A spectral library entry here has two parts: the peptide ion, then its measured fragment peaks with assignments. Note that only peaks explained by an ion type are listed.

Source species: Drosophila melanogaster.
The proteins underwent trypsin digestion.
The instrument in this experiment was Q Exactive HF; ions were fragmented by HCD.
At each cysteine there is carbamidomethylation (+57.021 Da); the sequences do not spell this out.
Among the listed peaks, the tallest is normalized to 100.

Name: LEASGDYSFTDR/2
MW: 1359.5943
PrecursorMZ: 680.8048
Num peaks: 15
102.06 10 imm(E)
136.08 12 imm(Y)
175.12 51 y1
215.14 99 a2
243.13 100 b2
260.09 5 internal SGD
314.17 15 b3
538.26 15 y4
625.30 30 y5
788.36 43 y6
903.38 13 y7
960.40 35 y8
1047.44 50 y9
1118.48 85 y10
1247.51 12 y11
How sure: 99%

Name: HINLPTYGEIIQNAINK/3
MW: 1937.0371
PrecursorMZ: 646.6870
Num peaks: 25
136.08 100 imm(Y)
147.11 24 y1
251.15 25 b2
261.16 60 y2
314.15 13 internal QNA
347.18 12 b3-H2O
365.19 30 b3
374.24 21 y3
411.22 13 b7-H2O^2
427.23 22 internal IQNA
445.28 11 y4
450.28 25 a4
478.28 89 b4
559.32 42 y5
658.37 41 b6-H2O
670.36 49 y6-NH3
676.38 39 b6
687.38 61 y6
800.46 89 y7
839.44 27 b7
896.46 33 b8
913.55 23 y8
1025.51 94 b9
1099.61 13 y10
1138.58 32 b10
How sure: 99%

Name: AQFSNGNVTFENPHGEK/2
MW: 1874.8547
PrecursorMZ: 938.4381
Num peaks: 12
130.09 12 y1-NH3
147.11 13 y1
183.08 23 b2-NH3
200.10 92 b2
333.18 24 y3
567.29 61 y5
681.33 14 y6
1058.49 100 y9
1157.56 19 y10
1328.62 16 y12
1442.66 16 y13
1529.70 22 y14
How sure: 99%

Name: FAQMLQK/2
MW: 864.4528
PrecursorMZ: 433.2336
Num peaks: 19
84.05 6 imm(Q-NH3)
84.08 6 imm(K-NH3)
86.10 61 imm(L/I)
101.07 10 imm(Q)
120.08 100 imm(F)
129.10 10 y1-H2O
130.09 5 y1-NH3
147.11 11 y1
191.12 16 a2
219.11 7 b2
257.16 2 y2-H2O
258.14 5 y2-NH3
275.17 4 y2
331.14 2 internal AQM
347.17 1 b3
373.19 2 internal QML
519.30 3 y4
647.35 2 y5
718.39 6 y6
How sure: 95%